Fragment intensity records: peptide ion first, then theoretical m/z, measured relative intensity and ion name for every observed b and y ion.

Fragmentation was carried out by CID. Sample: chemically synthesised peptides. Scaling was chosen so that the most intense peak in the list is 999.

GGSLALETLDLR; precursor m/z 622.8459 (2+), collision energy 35
175.119	20	y1
202.082	10	b3
288.203	529	y2
315.166	50	b4
373.706	10	y6(2+)
386.203	250	b5
403.230	559	y3
430.248	20	y7(2+)
465.766	20	y8(2+)
499.287	350	b6
516.314	380	y4
522.308	140	y9(2+)
565.824	60	y10(2+)
594.335	160	y11(2+)
617.362	40	y5
628.330	80	b7
729.378	260	b8
746.404	999	y6
842.462	380	b9
859.488	949	y7
930.525	480	y8
957.489	220	b10
1043.609	20	y9
1070.573	100	b11

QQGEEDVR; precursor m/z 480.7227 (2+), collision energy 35
175.119	433	y1
257.124	166	b2
259.632	17	y4(2+)
274.187	999	y2
352.664	50	y6(2+)
389.214	500	y3
416.693	166	y7(2+)
443.188	150	b4
518.257	849	y4
572.231	117	b5
647.299	100	y5
687.258	500	b6
704.321	699	y6
786.326	83	b7
832.380	117	y7

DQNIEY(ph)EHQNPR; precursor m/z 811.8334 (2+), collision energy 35
244.093	170	b2
272.172	290	y2
358.136	230	b3
386.215	290	y3
390.691	40	y6(2+)
471.220	180	b4
512.206	40	y7(2+)
514.273	380	y4
576.727	70	y8(2+)
600.262	70	b5
633.269	280	y9(2+)
651.332	480	y5
690.291	999	y10(2+)
724.778	20	b11(2+)
754.320	420	y11(2+)
780.375	569	y6
843.292	80	b6
972.335	150	b7
1023.404	639	y7
1109.394	300	b8
1152.447	859	y8
1237.452	300	b9
1265.531	260	y9
1351.495	400	b10
1379.574	80	y10
1448.548	40	b11

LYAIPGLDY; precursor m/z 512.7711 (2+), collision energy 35
182.081	40	y1
297.108	30	y2
348.192	50	b3
461.276	519	b4
467.214	20	y4
564.266	999	y5
677.350	20	y6
728.434	40	b7
748.388	10	y7
843.461	60	b8